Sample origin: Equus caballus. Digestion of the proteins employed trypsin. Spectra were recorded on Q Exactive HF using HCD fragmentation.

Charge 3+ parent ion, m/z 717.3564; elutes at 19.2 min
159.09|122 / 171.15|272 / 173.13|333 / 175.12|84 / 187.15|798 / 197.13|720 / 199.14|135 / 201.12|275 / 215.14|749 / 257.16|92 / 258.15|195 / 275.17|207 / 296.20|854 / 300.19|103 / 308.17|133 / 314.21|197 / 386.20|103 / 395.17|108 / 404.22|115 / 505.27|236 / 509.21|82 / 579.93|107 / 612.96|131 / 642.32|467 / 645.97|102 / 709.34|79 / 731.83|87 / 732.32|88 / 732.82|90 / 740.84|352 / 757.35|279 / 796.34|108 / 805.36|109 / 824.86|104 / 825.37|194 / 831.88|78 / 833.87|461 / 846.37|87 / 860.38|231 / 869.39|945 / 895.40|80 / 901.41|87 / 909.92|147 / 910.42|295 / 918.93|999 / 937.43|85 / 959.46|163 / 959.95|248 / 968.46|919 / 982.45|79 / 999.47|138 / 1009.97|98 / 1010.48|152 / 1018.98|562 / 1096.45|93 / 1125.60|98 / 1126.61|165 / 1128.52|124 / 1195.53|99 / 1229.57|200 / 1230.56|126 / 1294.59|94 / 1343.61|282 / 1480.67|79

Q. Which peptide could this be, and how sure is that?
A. ITVVAGEHNTEEIDHTEQK
Confidence: confident

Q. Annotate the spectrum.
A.
ion	m/z
internal VV-CO	171.15
internal TV-CO	173.13
a2+	187.15
b2-H2O+	197.13
internal VV	199.14
internal TV	201.12
b2+	215.14
y2-H2O+	257.16
y2-NH3+	258.15
y2+	275.17
b3-H2O+	296.20
internal TVV	300.19
b3+	314.21
y3-H2O+	386.20
internal AGEH	395.17
y3+	404.22
y4+	505.27
y16+++	612.96
y5+	642.32
y17+++	645.97
y12-H2O++	731.83
y12-NH3++	732.32
y12-NH3++ isotope	732.82
y12++	740.84
y6+	757.35
y13++	805.36
y14-H2O++	824.86
y14-NH3++	825.37
y14++	833.87
y15-H2O++	860.38
y15++	869.39
y16-H2O++	909.92
y16-NH3++	910.42
y16++	918.93
y17-H2O++	959.46
y17-NH3++	959.95
y17++	968.46
y8-NH3+	982.45
y8+	999.47
y18-H2O++	1009.97
y18-NH3++	1010.48
y18++	1018.98
y9+	1128.52
y10+	1229.57
y11+	1343.61
y12+	1480.67